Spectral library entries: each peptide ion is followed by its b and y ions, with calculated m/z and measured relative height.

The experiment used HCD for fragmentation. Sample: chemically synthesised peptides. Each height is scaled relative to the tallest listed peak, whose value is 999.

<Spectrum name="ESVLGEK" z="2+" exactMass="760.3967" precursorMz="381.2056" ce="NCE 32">
<Mz>147.11 217.08 223.63 276.16 333.18 446.26 545.33 632.36</Mz>
<I>588 54 17 129 999 622 142 61</I>
<ann>"y1" "b2" "y4(2+)" "y2" "y3" "y4" "y5" "y6"</ann>
</Spectrum>

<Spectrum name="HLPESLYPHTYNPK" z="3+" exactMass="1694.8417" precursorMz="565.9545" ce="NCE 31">
<Mz>147.11 244.17 251.15 339.18 358.21 380.19 420.72 428.72 469.24 477.25 510.25 521.27 537.77 564.28 566.79 588.30 610.31 622.32 669.83 674.83 677.36 723.36 726.85 759.38 779.90 840.43 856.43 937.48 1019.49 1132.58 1175.58 1219.61 1348.65</Mz>
<I>24 199 999 5 62 102 7 237 4 30 40 65 12 148 10 13 60 160 4 35 143 483 28 116 35 97 677 6 141 35 6 97 32</I>
<ann>"y1" "y2" "b2" "b6(2+)" "y3" "y6(2+)" "b7(2+)" "y7(2+)" "b8(2+)" "b4" "y8(2+)" "y4" "b9(2+)" "b5" "y9(2+)" "b10(2+)" "y10(2+)" "y5" "b11(2+)" "y11(2+)" "b6" "y12(2+)" "b12(2+)" "y6" "y13(2+)" "b7" "y7" "b8" "y8" "y9" "b10" "y10" "y11"</ann>
</Spectrum>

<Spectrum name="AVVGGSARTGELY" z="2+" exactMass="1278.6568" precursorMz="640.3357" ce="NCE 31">
<Mz>171.11 182.08 270.18 295.17 327.20 384.22 424.21 471.26 477.24 493.26 505.75 555.28 582.28 698.39 738.38 799.44 809.42 856.46 896.45 953.47 985.51 1010.49 1098.59 1109.56</Mz>
<I>737 248 96 137 38 6 3 5 4 13 7 42 6 28 46 10 83 12 87 259 190 999 52 542</I>
<ann>"b2" "y1" "b3" "y2" "b4" "b5" "y3" "b6" "y9(2+)" "b11(2+)" "y10(2+)" "y11(2+)" "y5" "b8" "y6" "b9" "y7" "b10" "y8" "y9" "b11" "y10" "b12" "y11"</ann>
</Spectrum>

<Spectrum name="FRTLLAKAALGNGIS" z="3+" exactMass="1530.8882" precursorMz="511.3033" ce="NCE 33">
<Mz>106.05 304.18 415.77 451.28 486.80 518.31 543.35 571.86 628.88 631.39 657.39 702.43 713.93 830.52 901.56 972.60</Mz>
<I>999 105 72 165 224 304 207 518 150 675 950 951 51 161 57 57</I>
<ann>"y1" "b2" "b7(2+)" "b8(2+)" "b9(2+)" "b4" "b10(2+)" "b11(2+)" "b12(2+)" "b5" "b13(2+)" "b6" "b14(2+)" "b7" "b8" "b9"</ann>
</Spectrum>

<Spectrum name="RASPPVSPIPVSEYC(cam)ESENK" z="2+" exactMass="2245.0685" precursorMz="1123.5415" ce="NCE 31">
<Mz>147.11 228.15 261.16 315.18 390.20 412.23 477.23 606.27 608.35 659.36 695.38 766.30 792.44 820.91 905.52 928.95 929.37 966.46 1002.57 1050.49 1058.41 1101.64 1145.44 1188.67 1317.72 1341.56 1454.65 1480.78 1551.70 1638.73 1640.81 1769.85 1856.88 1931.91 1985.93</Mz>
<I>45 34 292 226 66 11 228 87 267 17 257 150 18 11 999 10 142 16 14 27 53 218 182 73 191 455 12 107 65 68 48 107 31 48 68</I>
<ann>"y1" "b2" "y2" "b3" "y3" "b4" "y4" "y5" "b6" "b13(2+)" "b7" "y6" "b8" "b15(2+)" "b9" "b17(2+)" "y7" "y17(2+)" "b10" "b19(2+)" "y8" "b11" "y9" "b12" "b13" "y11" "y12" "b14" "y13" "y14" "b15" "b16" "b17" "y17" "b18"</ann>
</Spectrum>

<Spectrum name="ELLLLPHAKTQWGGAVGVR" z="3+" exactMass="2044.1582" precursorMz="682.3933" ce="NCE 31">
<Mz>175.12 243.13 331.21 356.22 430.28 469.30 558.34 579.82 615.34 615.36 683.87 732.40 788.94 801.44 845.48 902.02 929.50 1030.54 1158.64 1229.67</Mz>
<I>47 287 18 294 18 131 51 11 251 251 235 999 178 154 123 136 77 135 81 77</I>
<ann>"y1" "b2" "y3" "b3" "y4" "b4" "y6" "y11(2+)" "y12(2+)" "y7" "y13(2+)" "y14(2+)" "y15(2+)" "y8" "y16(2+)" "y17(2+)" "y9" "y10" "y11" "y12"</ann>
</Spectrum>

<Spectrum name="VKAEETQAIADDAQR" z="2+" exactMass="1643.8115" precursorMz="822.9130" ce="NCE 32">
<Mz>175.12 228.17 299.21 303.18 374.21 428.25 489.24 557.29 604.27 658.34 675.31 709.33 773.38 786.40 788.39 857.44 859.43 987.49 1041.56 1088.53 1156.58 1217.58 1271.61 1346.62 1417.66</Mz>
<I>154 415 198 28 527 135 576 158 223 87 999 15 692 161 750 181 999 513 61 926 75 597 75 436 992</I>
<ann>"y1" "b2" "b3" "y2" "y3" "b4" "y4" "b5" "y5" "b6" "y6" "y13(2+)" "y14(2+)" "b7" "y7" "b8" "y8" "y9" "b10" "y10" "b11" "y11" "b12" "y12" "y13"</ann>
</Spectrum>